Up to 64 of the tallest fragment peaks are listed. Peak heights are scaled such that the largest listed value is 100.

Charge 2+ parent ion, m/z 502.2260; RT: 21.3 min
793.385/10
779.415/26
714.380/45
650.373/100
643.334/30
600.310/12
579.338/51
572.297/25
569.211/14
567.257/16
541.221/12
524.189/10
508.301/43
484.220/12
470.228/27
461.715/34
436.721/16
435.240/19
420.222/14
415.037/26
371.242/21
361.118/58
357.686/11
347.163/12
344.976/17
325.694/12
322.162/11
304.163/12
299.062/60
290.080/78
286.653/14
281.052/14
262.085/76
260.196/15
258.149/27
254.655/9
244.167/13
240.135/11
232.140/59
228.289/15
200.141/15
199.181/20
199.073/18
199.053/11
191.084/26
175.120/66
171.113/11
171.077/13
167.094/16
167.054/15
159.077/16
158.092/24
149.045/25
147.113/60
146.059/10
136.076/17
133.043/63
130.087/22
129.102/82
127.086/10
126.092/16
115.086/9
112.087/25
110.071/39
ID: C[Carbamidomethyl]EAAHLM[Oxidation]R, probability 99%
PTMs: carbamidomethylation on C1 and oxidation on M7 | Elemental formula: C39H66N14O13S2 | Theoretical neutral mass: 1002.4375 Da | Error: -0.1 ppm | Explained intensity: 51% | Bond coverage: 5 of 7 | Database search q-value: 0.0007 | Source protein: Large ribosomal subunit protein eL24 (RpL24, Q5UAR4) | Protein positions: 36-43 | Neutral mass: 1002.437 Da | Residues the ladder does not order: C1-E2, L6-M7
Annotated peaks:
793.385/10 "?"
779.415/26 "y(7)-CH4SO"
714.380/45 "y(6)"
650.373/100 "y(6)-CH4SO"
643.334/30 "y(5)"
600.310/12 "?"
579.338/51 "y(5)-CH4SO"
572.297/25 "y(4)"
569.211/14 "b(5)"
567.257/16 "?"
541.221/12 "a(5)"
524.189/10 "?"
508.301/43 "y(4)-CH4SO"
484.220/12 "?"
470.228/27 "precursor-CH4SO^2"
461.715/34 "?"
436.721/16 "?"
435.240/19 "y(3)"
420.222/14 "?"
415.037/26 "?"
371.242/21 "y(3)-CH4SO"
361.118/58 "b(3)"
357.686/11 "y(6)^2"
347.163/12 "?"
344.976/17 "?"
325.694/12 "?"
322.162/11 "?"
304.163/12 "?"
299.062/60 "?"
290.080/78 "b(2)"
286.653/14 "y(4)^2"
281.052/14 "?"
262.085/76 "a(2)"
260.196/15 "?"
258.149/27 "?"
254.655/9 "y(4)-CH4SO^2"
244.167/13 "?"
240.135/11 "?"
232.140/59 "?"
228.289/15 "?"
200.141/15 "?"
199.181/20 "?"
199.073/18 "?"
199.053/11 "?"
191.084/26 "?"
175.120/66 "y(1)"
171.113/11 "?"
171.077/13 "?"
167.094/16 "?"
167.054/15 "?"
159.077/16 "?"
158.092/24 "y(1)-NH3"
149.045/25 "?"
147.113/60 "?"
146.059/10 "?"
136.076/17 "?"
133.043/63 "a(1)"
130.087/22 "?"
129.102/82 "?"
127.086/10 "?"
126.092/16 "?"
115.086/9 "?"
112.087/25 "immonium R-NH3"
110.071/39 "immonium H"

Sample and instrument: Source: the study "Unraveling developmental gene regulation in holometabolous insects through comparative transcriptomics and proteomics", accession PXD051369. The material is from Bombyx mori. Sample details: material: whole animal; time: egg, freshly laid (white); stage: egg. Proteins were subjected to digestion with trypsin. Instrument used: Orbitrap Exploris 480. Fragmentation used: HCD.